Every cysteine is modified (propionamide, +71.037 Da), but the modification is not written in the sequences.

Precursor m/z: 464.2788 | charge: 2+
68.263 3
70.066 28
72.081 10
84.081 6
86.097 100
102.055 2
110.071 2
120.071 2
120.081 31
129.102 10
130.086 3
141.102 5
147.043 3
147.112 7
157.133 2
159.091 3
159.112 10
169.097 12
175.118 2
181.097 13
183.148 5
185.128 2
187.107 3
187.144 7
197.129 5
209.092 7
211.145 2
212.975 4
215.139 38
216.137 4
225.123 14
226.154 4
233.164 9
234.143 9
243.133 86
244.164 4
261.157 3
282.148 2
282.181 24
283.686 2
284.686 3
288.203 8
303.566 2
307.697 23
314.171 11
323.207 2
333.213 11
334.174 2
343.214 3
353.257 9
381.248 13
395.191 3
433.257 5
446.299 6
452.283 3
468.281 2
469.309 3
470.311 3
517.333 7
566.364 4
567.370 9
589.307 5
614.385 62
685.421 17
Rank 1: LEAPLKEK 80%
Fragment ions:
ion	m/z
imm(P)	70.066
imm(K-NH3)	84.081
imm(L/I)	86.097
imm(E)	102.055
y1-H2O	129.102
y1-NH3	130.086
AP-CO internal	141.102
y1	147.112
AP internal	169.097
PL-CO internal	183.148
PL internal	211.145
a2	215.139
b2-H2O	225.123
b2	243.133
APL internal	282.181
y5(2+)	307.697
b3	314.171
y6(2+)	343.214
PLKE internal	468.281
y4	517.333
y5	614.385
y6	685.421

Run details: Origin (species): Bos taurus. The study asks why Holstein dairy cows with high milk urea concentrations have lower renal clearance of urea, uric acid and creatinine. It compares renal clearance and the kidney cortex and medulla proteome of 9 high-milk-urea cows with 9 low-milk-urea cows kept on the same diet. Sample conditions: strain: German Holstein; material: kidney cortex and medulla; medium: total mixed ration, 15% crude protein. Protein cleavage by trypsin. MS used: Q Exactive HF.